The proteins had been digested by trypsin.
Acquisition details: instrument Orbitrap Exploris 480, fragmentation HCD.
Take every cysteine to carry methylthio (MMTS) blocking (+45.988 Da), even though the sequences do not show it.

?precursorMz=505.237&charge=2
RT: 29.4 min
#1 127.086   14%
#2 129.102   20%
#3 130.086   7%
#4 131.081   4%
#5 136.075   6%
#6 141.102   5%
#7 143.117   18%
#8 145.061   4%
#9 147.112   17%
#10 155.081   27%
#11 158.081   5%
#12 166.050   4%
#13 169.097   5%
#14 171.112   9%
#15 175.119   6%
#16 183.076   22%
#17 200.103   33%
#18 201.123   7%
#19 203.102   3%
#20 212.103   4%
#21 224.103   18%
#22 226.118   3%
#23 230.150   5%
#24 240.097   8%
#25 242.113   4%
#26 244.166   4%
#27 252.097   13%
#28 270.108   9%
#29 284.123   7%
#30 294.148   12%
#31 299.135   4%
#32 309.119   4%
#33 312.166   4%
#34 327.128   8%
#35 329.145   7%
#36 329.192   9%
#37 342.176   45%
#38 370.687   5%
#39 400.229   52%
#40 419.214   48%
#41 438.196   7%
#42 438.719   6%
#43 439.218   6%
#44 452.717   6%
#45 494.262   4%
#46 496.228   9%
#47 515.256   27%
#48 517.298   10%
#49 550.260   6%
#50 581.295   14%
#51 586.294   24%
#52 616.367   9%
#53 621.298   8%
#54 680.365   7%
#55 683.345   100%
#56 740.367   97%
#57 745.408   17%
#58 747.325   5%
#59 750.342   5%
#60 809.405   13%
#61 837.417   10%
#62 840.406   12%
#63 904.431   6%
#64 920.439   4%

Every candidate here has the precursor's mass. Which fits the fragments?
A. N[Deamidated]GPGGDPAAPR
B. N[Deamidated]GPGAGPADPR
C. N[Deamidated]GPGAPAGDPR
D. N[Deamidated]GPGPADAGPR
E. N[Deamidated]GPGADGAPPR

D
Tally of matched b and y ions: 9 for A, 9 for B, 10 for C, 13 for D and 9 for E.

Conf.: firm
What each peak is:
internal-GP-CO: 127.086
internal-PA-CO: 141.102
a2: 145.061
internal-GP: 155.081
internal-PA: 169.097
y1: 175.119
internal-GPG: 212.103
internal-GPA: 226.118
a3: 242.113
b3-H2O: 252.097
b3: 270.108
internal-PAD: 284.123
a4: 299.135
b4-H2O: 309.119
y3-NH3: 312.166
b4: 327.128
y3: 329.192
y7++: 342.176
y8++: 370.687
y4: 400.229
y9++: 419.214
internal-PGPAD: 438.196
y10-H2O++: 438.719
y10-H2O++ isotope: 439.218
parent-H2O++: 496.228
y5: 515.256
y6: 586.294
y7: 683.345
y8: 740.367
y9: 837.417